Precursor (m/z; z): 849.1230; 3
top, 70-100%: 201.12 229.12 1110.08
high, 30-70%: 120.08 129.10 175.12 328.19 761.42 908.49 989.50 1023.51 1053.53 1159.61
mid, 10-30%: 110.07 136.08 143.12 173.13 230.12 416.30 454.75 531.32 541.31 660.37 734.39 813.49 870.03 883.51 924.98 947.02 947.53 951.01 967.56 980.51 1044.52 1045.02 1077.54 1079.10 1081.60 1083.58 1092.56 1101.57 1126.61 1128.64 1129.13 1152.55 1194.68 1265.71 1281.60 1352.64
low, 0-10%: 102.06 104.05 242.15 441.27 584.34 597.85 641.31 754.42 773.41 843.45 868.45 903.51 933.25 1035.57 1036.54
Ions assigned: y1 = 175.12, y3 = 416.30, y4 = 531.32, y5 = 660.37, y6 = 761.42, y7 = 908.49, y7²⁺ = 454.75, y8 = 1023.51, y9 = 1152.55, b2 = 229.12, b3 = 328.19, b4 = 441.27, b8 = 967.56, b9 = 1081.60, b9²⁺ = 541.31, b10 = 1194.68, b10²⁺ = 597.85, b11 = 1265.71, y17-NH3²⁺ = 1044.52, a2 = 201.12, internal LQ = 242.15, immonium E = 102.06, immonium F = 120.08, y17-NH3²⁺ 13C = 1045.02
Top candidate: DLVLQELRNLAQEDFTEDLKR - 90%
Elemental formula: C110H181N31O38
Calculated monoisotopic mass: 2544.3184 Da
Share of listed intensity explained: 48%
From protein: Insulinase family protein (CXU22_04740, A0A2N8HEK7)
Position in protein: 323-343
Stretches of unproven order: D1-L2, Q5-R8, L19-K20

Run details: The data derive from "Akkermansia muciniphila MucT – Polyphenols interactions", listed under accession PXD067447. Sample source (organism): Akkermansia muciniphila ATCC BAA-835. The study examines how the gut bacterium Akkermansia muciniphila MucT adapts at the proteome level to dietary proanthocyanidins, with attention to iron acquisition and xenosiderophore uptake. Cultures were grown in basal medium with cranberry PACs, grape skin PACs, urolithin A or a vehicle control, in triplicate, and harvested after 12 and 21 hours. Sample details: strain: MucT (ATCC BAA-835); material: cells; medium: basal medium; treatment: vehicle control; time: 12 h. Protease used: trypsin. The instrument in this experiment was Orbitrap Exploris 480; ions were fragmented by HCD.